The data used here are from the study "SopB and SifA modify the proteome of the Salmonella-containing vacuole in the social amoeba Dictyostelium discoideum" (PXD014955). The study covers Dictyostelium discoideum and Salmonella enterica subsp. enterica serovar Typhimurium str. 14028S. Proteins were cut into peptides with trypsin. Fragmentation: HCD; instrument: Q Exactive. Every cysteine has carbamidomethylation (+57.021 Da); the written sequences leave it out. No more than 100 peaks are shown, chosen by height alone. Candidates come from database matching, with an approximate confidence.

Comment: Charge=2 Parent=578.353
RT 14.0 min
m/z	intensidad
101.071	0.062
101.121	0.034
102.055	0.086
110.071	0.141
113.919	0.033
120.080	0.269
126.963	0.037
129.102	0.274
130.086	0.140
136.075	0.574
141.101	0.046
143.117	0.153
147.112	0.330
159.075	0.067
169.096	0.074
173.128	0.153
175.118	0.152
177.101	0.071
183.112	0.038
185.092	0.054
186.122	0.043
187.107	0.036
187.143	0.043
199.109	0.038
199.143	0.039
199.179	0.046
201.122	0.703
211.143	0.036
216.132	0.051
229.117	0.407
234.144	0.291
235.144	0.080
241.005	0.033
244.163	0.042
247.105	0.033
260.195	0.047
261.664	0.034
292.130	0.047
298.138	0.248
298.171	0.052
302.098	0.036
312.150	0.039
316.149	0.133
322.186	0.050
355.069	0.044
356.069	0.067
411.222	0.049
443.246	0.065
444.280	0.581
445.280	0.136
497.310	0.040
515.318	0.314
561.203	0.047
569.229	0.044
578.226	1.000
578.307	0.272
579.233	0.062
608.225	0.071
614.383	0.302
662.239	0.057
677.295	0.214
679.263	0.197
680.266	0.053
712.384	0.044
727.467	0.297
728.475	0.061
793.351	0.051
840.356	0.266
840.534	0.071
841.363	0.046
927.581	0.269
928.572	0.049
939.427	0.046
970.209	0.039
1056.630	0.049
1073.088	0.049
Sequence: VESLLVAPISK
Estimated probability: 99%
Lower-ranked matches: none in contention
Formula: C53H94N12O16
Calculated monoisotopic mass: 1154.6911 Da
Annotated peaks: 147.11 y1; 234.14 y2; 444.28 y4; 515.32 y5; 614.38 y6; 727.47 y7; 927.58 y9; 1056.63 y10; 229.12 b2; 316.15 b3; 129.10 y1-H2O; 130.09 y1-NH3; 216.13 y2-H2O; 497.31 y5-H2O; 298.14 b3-H2O; 411.22 b4-H2O; 201.12 a2; 141.10 AP-CO internal; 169.10 AP internal; 211.14 PI internal; 443.25 ESLL internal; 102.06 imm(E); 445.28 y4 M+1; 728.48 y7 M+1